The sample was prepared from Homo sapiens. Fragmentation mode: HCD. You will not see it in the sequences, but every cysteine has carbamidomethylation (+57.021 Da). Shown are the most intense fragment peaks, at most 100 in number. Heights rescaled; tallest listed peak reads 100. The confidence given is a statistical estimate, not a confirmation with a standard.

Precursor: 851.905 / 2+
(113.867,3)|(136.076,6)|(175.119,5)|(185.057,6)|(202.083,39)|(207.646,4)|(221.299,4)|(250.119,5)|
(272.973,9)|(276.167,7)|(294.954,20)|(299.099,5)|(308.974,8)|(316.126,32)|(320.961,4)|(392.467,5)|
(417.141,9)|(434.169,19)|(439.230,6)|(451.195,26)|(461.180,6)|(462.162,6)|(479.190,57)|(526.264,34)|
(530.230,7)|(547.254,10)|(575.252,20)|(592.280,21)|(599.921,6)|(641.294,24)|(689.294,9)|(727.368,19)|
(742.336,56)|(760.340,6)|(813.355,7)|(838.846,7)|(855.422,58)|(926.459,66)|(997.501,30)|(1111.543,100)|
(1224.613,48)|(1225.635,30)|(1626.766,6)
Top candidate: SNNYINAALTDSYTR
Match confidence: very strong, 99%
Modified residues: none; Chemical formula: C72H111N21O27; Intensity explained: 70%; Bonds covered: 13 of 14; Protein match: Receptor-type tyrosine-protein phosphatase U (PTPRU, Q92729); Observed mass: 1701.795 Da; Order taken from the database: S1-N2
Fragment assignments: imm. Y (136.076), y1+ (175.119), b2-NH3+ (185.057), b2+ (202.083), y2+ (276.167), b3-NH3+ (299.099), b3+ (316.126), y3+ (439.230), a4+ (451.195), b4-H2O+ (461.180), b4-NH3+ (462.162), b4+ (479.190), y4+ (526.264), b5-NH3+ (575.252), y5+ (641.294), b6-NH3+ (689.294), y6+ (742.336), y7+ (855.422), y8+ (926.459), y9+ (997.501), y10+ (1111.543)